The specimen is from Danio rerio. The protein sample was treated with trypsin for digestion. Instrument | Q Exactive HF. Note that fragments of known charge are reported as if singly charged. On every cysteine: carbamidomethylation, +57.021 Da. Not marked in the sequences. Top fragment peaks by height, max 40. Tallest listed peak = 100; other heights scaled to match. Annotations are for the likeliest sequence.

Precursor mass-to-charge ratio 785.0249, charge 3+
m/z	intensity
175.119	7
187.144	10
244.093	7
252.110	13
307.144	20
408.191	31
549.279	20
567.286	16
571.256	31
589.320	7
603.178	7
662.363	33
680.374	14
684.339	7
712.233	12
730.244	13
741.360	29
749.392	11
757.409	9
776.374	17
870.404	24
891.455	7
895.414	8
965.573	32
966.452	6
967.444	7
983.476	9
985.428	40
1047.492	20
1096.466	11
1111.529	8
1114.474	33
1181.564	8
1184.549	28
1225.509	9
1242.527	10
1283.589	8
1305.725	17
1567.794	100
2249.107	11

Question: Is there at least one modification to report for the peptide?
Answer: None to report.

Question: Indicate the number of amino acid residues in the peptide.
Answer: Its length is 20 residues.

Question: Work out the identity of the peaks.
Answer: 244.093: internal DQ; 252.110: b2; 307.144: y2; 408.191: y3; 549.279: b5-H2O; 567.286: b5; 571.256: y4; 662.363: b6-H2O; 680.374: b6; 684.339: y5; 741.360: y6; 749.392: b7-H2O; 870.404: y7; 966.452: b9-NH3; 983.476: b9; 985.428: y8; 1096.466: y9-H2O; 1111.529: b10; 1114.474: y9; 1225.509: y10-NH3; 1242.527: y10

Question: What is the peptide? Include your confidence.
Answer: NHTLTISTDQQEDEGLYTCK (confidence 0.99)

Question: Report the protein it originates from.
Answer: Titin isoform X1 (ttn.1, A0AC58GHJ4), residues 24927 to 24946.

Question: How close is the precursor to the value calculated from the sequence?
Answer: The calculated m/z equals 785.0253; accordingly, the error equals -0.5 ppm.

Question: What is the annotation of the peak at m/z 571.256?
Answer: m/z 571.256 = y4; the last 4 residues (YTCK), charge 1+.